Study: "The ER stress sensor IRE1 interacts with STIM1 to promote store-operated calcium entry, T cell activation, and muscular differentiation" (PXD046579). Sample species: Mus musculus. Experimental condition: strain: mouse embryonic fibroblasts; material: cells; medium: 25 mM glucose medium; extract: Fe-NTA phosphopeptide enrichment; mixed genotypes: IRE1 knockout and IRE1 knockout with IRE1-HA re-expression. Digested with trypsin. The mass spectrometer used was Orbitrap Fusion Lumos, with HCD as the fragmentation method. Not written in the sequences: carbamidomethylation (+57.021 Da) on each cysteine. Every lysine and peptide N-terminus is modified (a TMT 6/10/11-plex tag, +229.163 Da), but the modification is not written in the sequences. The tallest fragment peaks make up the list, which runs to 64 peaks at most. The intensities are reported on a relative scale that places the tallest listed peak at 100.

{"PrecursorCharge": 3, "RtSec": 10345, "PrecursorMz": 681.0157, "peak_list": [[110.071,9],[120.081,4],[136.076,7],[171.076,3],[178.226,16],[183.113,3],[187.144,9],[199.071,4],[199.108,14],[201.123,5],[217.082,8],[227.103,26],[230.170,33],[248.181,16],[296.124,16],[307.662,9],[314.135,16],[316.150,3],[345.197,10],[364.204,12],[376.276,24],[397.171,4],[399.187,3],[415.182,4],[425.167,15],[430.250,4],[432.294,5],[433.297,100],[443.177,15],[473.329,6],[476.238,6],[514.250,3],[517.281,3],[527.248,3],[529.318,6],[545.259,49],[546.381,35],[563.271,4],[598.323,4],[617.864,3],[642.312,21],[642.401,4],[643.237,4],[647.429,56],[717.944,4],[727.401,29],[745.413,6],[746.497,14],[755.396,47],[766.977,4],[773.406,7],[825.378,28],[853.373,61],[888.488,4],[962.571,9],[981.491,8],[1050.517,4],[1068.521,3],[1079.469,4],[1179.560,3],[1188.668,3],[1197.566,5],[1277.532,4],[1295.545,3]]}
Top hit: DMS[Phospho]PLPESEVTLGK
Estimated probability: 0.99
Mods: phosphorylation on S3 | Precursor error: -0.2 ppm | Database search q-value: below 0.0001 | Neutral mass: 2040.025 Da | Stretches of unproven order: P4-L5, P6-E7, S8-E9
Annotated peaks:
376.28  y1
433.30  y2
546.38  y3
647.43  y4
746.50  y5
962.57  y7
1188.67  y9
345.20  b1
476.24  b2
643.24  b3
853.37  b5
1079.47  b7
1295.55  b9
545.26  b3-H3PO4
642.31  b4-H3PO4
755.40  b5-H3PO4
981.49  b7-H3PO4
1068.52  b8-H3PO4
1197.57  b9-H3PO4
1277.53  b9-H2O
825.38  a5
183.11  internal-VT-H2O
199.07  internal-ES-H2O
199.11  internal-PE-CO
201.12  internal-VT
217.08  internal-ES
227.10  internal-PE
296.12  internal-PES-H2O
314.14  internal-PES
316.15  internal-SEV
443.18  internal-PESE
230.17  intact tag